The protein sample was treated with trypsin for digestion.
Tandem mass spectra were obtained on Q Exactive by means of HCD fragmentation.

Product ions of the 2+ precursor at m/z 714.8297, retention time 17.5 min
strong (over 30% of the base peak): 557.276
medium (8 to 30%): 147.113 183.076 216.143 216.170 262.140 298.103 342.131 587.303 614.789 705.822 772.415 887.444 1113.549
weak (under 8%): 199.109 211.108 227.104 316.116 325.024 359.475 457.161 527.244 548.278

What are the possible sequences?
{"EADPEDGKPVEDK": 0.99}

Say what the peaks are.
{"147.113": "y1", "262.140": "y2", "587.303": "y5", "772.415": "y7", "887.444": "y8", "1113.549": "y10", "557.276": "y10²⁺", "614.789": "y11²⁺", "316.116": "b3", "548.278": "y10-H2O²⁺", "183.076": "b2-H2O", "298.103": "b3-H2O", "705.822": "precursor-H2O²⁺", "199.109": "PE-CO internal", "227.104": "PE internal", "342.131": "DPE internal", "457.161": "DPED internal", "527.244": "PEDGK internal"}